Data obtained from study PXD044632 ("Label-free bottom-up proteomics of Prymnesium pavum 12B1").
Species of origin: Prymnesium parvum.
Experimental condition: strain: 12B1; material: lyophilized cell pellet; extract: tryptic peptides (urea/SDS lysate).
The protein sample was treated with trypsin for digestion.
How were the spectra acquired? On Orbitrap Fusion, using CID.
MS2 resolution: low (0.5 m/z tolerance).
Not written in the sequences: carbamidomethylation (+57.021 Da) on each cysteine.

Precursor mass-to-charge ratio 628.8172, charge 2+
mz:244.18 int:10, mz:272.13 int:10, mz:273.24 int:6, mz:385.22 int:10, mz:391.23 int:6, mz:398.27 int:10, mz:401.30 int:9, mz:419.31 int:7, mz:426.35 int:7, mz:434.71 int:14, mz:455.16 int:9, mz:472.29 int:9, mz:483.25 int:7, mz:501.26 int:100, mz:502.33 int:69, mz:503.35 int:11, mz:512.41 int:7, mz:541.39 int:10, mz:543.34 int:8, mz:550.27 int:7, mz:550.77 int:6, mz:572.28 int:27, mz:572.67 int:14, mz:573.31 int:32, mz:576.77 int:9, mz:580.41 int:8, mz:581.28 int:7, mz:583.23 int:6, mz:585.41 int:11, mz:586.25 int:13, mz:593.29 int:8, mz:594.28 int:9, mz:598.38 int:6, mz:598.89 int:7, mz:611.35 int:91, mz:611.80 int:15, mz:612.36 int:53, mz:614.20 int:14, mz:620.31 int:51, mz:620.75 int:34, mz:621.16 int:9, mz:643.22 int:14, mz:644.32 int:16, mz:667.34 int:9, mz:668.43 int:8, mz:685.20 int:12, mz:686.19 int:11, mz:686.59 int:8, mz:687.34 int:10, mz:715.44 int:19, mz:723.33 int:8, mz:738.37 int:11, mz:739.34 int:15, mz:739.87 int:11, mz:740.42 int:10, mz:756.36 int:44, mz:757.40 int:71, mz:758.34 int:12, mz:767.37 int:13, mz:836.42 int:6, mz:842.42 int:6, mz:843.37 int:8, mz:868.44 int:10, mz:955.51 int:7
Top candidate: GTQQQAAAPTQR
Conf.: almost certain
Mods: none | Calculated monoisotopic mass: 1255.6269 Da | Precursor mass error: -5.6 ppm | Bonds covered: 5 of 11 | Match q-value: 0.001 | From protein: Uncharacterized protein (AB1Y20_020897, A0AB34JVZ4) | Residues: 1799-1810 | Protein's organism: Prymnesium parvum | Neutral mass: 1255.620 Da
Labelled peaks: 501.26 y4, 756.36 b8, 620.75 precursor-NH3(2+), 572.28 y5, 739.34 b8-NH3, 614.20 b6, 643.22 y6, 685.20 b7, 738.37 b8-H2O, 398.27 b4-NH3, 667.34 b7-H2O, 543.34 b5, 483.25 y4-H2O, 836.42 b9-NH3, 842.42 y8